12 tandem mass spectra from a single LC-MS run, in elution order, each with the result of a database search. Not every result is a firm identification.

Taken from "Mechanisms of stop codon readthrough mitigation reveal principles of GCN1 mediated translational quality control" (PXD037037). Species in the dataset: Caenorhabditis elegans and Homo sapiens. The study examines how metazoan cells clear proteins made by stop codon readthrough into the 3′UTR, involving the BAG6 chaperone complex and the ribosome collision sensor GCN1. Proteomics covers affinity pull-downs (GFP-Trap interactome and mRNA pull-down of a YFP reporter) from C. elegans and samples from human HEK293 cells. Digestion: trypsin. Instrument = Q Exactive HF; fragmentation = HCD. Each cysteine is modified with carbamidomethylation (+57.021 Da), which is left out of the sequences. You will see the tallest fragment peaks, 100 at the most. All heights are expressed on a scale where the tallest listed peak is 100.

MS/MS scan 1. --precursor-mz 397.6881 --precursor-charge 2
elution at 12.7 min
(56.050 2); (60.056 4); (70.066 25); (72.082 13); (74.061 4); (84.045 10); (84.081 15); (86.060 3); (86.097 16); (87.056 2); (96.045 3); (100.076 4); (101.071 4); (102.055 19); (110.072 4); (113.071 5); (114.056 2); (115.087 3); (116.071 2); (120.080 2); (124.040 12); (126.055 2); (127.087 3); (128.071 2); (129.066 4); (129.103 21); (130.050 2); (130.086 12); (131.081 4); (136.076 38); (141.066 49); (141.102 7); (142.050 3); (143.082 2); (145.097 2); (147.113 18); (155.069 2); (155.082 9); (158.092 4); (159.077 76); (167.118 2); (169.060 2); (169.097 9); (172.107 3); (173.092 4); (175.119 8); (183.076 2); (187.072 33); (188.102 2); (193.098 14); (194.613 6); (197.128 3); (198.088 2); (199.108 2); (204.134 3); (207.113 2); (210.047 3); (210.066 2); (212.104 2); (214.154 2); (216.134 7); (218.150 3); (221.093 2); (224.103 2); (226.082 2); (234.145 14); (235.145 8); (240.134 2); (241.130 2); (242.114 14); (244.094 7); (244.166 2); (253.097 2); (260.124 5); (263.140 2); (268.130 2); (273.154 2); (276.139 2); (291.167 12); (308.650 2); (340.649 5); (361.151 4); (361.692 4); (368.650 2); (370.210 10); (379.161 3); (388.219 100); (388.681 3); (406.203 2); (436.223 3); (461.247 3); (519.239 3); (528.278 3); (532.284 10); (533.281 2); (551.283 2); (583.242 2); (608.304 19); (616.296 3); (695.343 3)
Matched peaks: y1 +K (147.113), y2 +S (234.145), y3 +G (291.167), y4 +P (388.219), y4 2+ (194.613), y5 +Y (551.283), y6 +G (608.304), b2 +GE (187.072), b3 +G (244.094), y1-H2O (129.103), y1-NH3 (130.086), y2-H2O (216.134), y3-H2O (273.154), y4-H2O (370.210), b2-H2O (169.060), b3-H2O (226.082), a2 (159.077), parent-H2O 2+ (388.681), int(PG-CO) (127.087), int(PG) (155.082), int(GY-CO) (193.098), int(GY) (221.093), int(PGS-H2O) (224.103), int(PGS) (242.114), immonium P (70.066), immonium E-H2O (84.045), immonium K-NH3 (84.081), immonium E (102.055), immonium Y (136.076)
Rank 1: GEGYPGSK
Confidence: 0.95
PTMs: none
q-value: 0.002
Protein: Peptidyl-prolyl cis-trans isomerase 5 (cyn-5, P52013)
Measured neutral mass: 793.362 Da

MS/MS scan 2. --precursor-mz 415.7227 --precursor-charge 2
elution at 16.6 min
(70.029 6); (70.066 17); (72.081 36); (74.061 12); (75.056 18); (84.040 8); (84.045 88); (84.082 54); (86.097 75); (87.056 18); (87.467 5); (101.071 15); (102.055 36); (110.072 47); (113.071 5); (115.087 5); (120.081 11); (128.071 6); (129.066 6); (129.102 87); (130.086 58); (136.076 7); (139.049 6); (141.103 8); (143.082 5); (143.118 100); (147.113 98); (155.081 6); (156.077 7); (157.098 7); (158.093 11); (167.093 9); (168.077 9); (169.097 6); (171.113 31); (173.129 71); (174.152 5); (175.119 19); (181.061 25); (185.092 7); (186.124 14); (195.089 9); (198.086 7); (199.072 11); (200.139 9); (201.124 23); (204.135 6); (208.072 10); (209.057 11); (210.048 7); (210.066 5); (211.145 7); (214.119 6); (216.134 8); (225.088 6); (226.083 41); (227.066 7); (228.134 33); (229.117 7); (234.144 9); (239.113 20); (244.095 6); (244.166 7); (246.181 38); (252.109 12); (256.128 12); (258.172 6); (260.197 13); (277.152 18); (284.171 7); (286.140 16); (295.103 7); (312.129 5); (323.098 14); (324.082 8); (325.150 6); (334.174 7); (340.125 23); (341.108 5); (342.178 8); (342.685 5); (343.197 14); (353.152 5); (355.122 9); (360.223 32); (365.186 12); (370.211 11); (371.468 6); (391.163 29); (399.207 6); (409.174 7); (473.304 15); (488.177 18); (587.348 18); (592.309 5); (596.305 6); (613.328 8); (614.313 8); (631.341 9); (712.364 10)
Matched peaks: y1 +K (147.113), y2 +V (246.181), y3 +N (360.223), y4 +L (473.304), y5 +N (587.348), b2 +EN (244.095), y1-H2O (129.102), y1-NH3 (130.086), y3-NH3 (343.197), y6-NH3 2+ (342.685), b2-H2O (226.083), b2-NH3 (227.066), b3-H2O (340.125), b3-NH3 (341.108), a1 (102.055), int(NNL) (342.178), immonium V (72.081), immonium E-H2O (84.045), immonium K-NH3 (84.082), immonium L/I (86.097), immonium N (87.056)
Rank 1: ENNLNVK
Confidence: 0.85
PTMs: none
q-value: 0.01
Protein: Probable NADH dehydrogenase [ubiquinone] flavoprotein 2, mitochondrial (nduv-2, Q20719)
Measured neutral mass: 829.431 Da

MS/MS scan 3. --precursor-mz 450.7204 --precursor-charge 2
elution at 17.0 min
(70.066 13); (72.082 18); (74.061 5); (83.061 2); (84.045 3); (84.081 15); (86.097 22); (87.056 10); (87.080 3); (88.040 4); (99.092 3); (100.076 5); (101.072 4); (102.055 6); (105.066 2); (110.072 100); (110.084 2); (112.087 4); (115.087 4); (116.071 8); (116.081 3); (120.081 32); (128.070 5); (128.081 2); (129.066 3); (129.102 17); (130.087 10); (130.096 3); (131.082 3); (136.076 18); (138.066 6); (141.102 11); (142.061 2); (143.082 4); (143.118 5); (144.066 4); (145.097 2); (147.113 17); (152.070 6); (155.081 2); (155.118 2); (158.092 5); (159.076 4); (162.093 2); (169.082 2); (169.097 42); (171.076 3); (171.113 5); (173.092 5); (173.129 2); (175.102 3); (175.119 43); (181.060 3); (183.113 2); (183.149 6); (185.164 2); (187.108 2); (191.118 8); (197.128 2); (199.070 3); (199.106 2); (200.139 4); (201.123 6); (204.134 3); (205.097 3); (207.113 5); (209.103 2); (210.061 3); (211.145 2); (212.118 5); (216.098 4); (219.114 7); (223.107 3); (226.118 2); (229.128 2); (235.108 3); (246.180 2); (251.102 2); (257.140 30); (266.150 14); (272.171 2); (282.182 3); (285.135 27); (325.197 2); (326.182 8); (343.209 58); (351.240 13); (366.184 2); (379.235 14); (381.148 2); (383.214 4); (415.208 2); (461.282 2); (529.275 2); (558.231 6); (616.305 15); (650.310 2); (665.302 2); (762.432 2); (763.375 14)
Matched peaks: y1 +R (175.119), y2 +P (272.171), y4 +QE (529.275), y5 +S (616.305), y6 +F (763.375), b2 +HF (285.135), y1-NH3 (158.092), a2 (257.140), immonium P (70.066), immonium E-H2O (84.045), immonium Q (101.072), immonium E (102.055), immonium H (110.072), immonium R-NH3 (112.087), immonium F (120.081)
Rank 1: HFSQEPR
Confidence: 0.60
Measured neutral mass: 899.426 Da

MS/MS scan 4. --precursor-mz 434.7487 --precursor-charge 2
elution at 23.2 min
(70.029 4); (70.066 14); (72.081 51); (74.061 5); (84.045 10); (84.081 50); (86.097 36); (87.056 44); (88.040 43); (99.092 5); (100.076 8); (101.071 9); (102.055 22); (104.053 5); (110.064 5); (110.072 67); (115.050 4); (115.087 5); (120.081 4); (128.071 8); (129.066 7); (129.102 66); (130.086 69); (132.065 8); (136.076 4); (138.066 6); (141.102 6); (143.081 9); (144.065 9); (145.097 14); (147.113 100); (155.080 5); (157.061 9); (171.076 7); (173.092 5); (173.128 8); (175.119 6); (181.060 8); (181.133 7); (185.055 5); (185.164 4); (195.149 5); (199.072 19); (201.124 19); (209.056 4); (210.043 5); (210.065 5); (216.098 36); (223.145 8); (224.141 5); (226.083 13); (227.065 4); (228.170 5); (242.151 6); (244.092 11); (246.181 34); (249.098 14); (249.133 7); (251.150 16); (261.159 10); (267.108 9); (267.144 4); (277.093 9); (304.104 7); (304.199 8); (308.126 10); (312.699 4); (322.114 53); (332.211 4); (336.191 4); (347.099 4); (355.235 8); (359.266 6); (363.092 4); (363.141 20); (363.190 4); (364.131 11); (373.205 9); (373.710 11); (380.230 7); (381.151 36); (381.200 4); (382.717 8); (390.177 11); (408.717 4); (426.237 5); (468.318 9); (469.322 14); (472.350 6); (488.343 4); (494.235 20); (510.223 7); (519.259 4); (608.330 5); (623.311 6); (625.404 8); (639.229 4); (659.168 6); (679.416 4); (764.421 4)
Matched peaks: -
Rank 1: no confident match
Measured neutral mass: 867.483 Da

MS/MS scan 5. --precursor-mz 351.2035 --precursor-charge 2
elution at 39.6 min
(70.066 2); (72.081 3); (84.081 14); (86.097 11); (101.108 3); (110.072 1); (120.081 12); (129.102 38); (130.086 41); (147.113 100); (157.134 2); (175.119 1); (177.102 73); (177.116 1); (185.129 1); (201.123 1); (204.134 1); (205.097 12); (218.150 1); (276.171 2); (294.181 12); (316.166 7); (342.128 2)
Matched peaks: -
Rank 1: no confident match
Measured neutral mass: 700.392 Da

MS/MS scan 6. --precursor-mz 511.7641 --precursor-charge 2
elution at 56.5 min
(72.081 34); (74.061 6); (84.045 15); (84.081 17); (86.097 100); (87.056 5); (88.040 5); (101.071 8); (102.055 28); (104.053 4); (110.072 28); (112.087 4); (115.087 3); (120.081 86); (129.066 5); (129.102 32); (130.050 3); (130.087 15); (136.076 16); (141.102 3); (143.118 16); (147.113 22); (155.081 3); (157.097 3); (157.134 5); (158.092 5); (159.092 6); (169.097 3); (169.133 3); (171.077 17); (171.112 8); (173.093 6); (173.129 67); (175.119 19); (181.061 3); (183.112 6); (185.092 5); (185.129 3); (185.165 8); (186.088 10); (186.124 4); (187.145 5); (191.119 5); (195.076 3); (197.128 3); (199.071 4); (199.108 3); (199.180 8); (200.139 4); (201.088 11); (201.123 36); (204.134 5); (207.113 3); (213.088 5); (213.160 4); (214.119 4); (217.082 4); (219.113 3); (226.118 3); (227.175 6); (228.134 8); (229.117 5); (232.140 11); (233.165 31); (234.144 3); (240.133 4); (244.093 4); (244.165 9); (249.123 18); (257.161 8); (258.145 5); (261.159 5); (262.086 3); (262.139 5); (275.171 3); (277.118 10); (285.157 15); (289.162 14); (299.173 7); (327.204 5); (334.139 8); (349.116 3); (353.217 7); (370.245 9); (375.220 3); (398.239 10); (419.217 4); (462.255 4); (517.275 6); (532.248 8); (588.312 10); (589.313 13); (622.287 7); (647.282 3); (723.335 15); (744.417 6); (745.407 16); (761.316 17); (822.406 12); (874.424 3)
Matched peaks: y1 +K (147.113), y2 +D (262.139), y3 +L (375.220), y4 +S (462.255), y5 +C (622.287), y6 +T (723.335), y7 +V (822.406), b2 +SL (201.123), y1-H2O (129.102), y1-NH3 (130.087), b2-H2O (183.112), a2 (173.129), int(TCS) (349.116), immonium V (72.081), immonium T (74.061), immonium K-NH3 (84.081), immonium L/I (86.097), immonium D (88.040)
Rank 1: SLVTCSLDK
Confidence: 0.98
PTMs: only the fixed ones
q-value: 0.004
Protein: Pre-mRNA-processing factor 19 (prp-19, Q10051)
Measured neutral mass: 1021.514 Da

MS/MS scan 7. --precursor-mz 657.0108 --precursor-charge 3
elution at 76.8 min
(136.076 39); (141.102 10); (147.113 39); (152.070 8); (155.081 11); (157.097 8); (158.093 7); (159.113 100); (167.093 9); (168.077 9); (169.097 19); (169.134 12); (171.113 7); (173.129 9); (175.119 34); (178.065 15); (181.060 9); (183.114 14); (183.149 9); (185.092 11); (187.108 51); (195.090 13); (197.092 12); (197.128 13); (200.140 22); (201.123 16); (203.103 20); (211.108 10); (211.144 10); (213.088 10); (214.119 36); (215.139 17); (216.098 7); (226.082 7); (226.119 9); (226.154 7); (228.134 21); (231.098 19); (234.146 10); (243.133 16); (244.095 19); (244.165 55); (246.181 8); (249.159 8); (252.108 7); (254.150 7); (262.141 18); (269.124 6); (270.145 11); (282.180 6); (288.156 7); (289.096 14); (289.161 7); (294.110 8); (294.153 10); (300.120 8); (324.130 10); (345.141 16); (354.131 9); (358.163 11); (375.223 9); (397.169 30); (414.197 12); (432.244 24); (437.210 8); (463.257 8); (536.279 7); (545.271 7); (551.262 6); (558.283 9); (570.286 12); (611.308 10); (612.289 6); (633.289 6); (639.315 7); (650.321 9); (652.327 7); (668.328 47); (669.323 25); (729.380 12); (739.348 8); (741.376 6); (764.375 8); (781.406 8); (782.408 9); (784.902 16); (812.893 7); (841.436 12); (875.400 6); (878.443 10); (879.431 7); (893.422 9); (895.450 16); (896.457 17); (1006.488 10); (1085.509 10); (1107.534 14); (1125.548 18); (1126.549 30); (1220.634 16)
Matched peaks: -
Rank 1: no reliable match
Measured neutral mass: 1968.011 Da

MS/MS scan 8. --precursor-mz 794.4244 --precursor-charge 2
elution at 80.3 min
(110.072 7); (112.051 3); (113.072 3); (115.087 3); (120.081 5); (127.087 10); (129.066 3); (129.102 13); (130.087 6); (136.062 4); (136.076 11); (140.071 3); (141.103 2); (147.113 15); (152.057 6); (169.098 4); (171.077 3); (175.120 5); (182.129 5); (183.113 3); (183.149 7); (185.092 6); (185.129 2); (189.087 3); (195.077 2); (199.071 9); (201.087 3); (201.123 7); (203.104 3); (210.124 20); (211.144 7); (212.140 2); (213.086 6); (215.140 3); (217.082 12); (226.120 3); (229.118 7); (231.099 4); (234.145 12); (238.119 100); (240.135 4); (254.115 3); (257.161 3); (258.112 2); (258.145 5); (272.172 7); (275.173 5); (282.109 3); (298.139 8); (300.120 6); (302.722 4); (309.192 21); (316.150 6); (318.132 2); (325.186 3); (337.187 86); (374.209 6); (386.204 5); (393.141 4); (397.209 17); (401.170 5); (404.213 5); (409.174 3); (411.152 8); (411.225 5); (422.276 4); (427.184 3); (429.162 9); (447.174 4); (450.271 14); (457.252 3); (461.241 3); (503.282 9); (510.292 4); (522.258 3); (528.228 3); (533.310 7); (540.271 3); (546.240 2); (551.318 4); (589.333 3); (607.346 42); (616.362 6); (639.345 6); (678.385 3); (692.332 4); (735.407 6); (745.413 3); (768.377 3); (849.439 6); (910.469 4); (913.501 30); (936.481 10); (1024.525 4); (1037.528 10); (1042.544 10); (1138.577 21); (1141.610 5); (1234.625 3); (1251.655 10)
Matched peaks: -
Rank 1: unidentified
Measured neutral mass: 1586.834 Da
Several fragments fit a peptide of similar m/z: ETSEVEPAEIVEQK [z=2] - y1 (147.113), b2 (231.099), y2 (275.173), b3 (318.132), y3 (404.213), b4 (447.174), y4 (503.282), b5 (546.240), y5 (616.362), y6 (745.413), y8 (913.501), y9 (1042.544), y10 (1141.610)

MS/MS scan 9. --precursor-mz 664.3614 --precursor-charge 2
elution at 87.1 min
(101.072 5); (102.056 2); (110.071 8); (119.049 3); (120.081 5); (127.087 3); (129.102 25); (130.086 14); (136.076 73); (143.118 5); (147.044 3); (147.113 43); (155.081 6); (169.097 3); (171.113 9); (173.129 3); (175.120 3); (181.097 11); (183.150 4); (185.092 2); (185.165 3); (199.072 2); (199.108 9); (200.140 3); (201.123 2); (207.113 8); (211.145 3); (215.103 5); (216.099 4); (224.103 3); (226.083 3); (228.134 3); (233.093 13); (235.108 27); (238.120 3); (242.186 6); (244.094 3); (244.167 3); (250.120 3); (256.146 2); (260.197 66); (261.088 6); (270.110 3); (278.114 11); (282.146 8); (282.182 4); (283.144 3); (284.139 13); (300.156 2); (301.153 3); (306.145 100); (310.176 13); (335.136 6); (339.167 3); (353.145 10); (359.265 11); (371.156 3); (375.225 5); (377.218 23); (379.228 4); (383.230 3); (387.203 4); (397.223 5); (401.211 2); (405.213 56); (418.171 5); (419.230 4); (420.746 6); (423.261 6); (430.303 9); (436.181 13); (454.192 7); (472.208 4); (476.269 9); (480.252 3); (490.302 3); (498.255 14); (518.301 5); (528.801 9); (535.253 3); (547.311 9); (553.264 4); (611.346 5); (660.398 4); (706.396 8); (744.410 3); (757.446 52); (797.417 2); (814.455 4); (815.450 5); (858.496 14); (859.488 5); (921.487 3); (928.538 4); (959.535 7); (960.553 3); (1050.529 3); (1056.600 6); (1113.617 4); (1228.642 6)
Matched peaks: -
Rank 1: none found
Measured neutral mass: 1326.708 Da

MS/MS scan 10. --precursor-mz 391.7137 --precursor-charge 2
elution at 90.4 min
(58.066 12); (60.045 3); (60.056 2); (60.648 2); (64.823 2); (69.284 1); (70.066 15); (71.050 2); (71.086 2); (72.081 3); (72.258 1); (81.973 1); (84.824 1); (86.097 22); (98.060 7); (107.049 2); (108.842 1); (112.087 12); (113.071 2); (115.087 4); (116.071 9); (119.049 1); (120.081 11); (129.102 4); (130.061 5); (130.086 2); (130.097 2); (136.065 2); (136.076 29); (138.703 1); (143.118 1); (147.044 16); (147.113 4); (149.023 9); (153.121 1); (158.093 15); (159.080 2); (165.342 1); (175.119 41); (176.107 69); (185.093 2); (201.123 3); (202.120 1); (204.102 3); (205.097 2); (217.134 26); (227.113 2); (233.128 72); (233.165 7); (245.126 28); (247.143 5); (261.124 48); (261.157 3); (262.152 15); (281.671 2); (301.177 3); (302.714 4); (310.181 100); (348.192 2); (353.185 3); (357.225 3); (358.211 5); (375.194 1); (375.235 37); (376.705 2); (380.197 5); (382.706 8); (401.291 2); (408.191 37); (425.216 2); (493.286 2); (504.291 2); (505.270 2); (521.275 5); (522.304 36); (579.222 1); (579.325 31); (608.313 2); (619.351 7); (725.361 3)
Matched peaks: -
Rank 1: no reliable match
Measured neutral mass: 781.413 Da

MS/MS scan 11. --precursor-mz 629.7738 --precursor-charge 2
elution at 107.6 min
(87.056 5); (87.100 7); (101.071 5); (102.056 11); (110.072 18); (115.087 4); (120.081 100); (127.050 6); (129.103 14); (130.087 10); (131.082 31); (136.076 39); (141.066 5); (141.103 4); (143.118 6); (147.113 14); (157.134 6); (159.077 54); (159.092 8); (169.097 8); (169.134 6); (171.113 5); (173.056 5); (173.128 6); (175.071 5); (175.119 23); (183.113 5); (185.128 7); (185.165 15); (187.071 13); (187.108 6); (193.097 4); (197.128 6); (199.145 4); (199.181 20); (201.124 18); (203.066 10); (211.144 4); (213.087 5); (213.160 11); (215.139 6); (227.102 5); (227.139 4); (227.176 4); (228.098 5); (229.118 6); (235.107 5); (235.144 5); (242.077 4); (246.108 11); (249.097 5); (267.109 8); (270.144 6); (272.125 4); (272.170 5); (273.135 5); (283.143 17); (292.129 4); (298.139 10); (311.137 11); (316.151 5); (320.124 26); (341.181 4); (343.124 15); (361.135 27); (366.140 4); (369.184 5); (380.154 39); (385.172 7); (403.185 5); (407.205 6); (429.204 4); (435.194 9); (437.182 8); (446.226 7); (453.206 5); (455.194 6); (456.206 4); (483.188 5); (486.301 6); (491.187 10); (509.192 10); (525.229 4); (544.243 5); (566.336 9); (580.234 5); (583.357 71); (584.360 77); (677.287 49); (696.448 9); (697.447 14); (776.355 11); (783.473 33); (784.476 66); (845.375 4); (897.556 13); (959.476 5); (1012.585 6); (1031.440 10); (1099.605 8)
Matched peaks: -
Rank 1: unidentified
Measured neutral mass: 1257.533 Da

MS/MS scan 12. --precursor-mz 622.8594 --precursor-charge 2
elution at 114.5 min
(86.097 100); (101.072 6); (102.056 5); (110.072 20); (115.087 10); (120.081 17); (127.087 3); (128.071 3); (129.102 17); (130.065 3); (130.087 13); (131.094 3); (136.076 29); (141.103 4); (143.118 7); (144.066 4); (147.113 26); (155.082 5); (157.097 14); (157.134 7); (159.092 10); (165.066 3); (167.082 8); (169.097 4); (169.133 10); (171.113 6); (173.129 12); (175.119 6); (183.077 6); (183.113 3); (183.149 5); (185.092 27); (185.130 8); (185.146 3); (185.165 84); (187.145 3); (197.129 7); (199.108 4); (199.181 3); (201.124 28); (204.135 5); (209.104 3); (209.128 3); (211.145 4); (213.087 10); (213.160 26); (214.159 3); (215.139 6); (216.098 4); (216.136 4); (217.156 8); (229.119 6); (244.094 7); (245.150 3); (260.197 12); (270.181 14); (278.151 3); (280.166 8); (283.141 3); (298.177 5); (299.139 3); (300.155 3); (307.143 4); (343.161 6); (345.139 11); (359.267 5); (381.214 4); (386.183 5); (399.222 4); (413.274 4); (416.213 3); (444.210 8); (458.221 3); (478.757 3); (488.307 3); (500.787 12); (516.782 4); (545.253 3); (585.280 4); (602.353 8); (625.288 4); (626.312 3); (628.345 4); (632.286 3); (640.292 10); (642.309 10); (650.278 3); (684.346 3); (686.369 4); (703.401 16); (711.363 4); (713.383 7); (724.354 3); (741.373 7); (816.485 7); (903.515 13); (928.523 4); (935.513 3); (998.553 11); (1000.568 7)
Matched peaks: -
Rank 1: no confident match
Measured neutral mass: 1243.704 Da